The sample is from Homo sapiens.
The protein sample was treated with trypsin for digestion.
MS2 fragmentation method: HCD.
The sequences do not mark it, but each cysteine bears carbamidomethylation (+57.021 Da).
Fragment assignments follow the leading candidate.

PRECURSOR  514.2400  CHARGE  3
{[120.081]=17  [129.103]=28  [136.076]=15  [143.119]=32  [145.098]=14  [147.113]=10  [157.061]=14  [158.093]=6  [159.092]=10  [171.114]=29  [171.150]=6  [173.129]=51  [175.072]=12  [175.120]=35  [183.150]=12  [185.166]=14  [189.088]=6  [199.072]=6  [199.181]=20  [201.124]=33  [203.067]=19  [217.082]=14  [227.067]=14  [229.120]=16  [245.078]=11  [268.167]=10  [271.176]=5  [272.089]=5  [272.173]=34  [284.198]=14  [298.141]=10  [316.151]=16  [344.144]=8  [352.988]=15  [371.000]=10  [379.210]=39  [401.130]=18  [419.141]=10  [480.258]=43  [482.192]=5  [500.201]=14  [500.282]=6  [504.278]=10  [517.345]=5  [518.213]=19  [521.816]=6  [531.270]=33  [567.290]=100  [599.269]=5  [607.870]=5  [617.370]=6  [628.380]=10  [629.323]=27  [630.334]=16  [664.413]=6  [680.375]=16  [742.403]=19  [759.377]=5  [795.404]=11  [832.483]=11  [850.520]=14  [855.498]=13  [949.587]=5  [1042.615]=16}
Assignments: 120.08: imm. F | 158.09: y(1)-NH3 | 175.07: a(2) | 175.12: y(1) | 203.07: b(2) | 272.09: b(3)-H2O | 298.14: int(SEV-H2O) | 316.15: int(SEV) | 344.14: int(VED) | 379.21: y(3) | 401.13: b(4)-H2O | 419.14: b(4) | 480.26: y(4) | 500.20: b(5)-H2O | 518.21: b(5) | 567.29: y(5) | 599.27: b(6)-H2O | 680.38: y(6) | 795.40: y(7)
Peptide: SN(+0.98)SEVVEDISTGFR - 0.90
Molecular formula: C64H101N17O27
Mass error: -4.6 ppm
Bond coverage: 9 of 13
Source protein: Tyrosine-protein kinase ITK/TSK (ITK, Q08881)
Precursor neutral mass: 1539.698 Da
Order taken from the database: S1-N2, S3-E4, V6-E7, G12-F13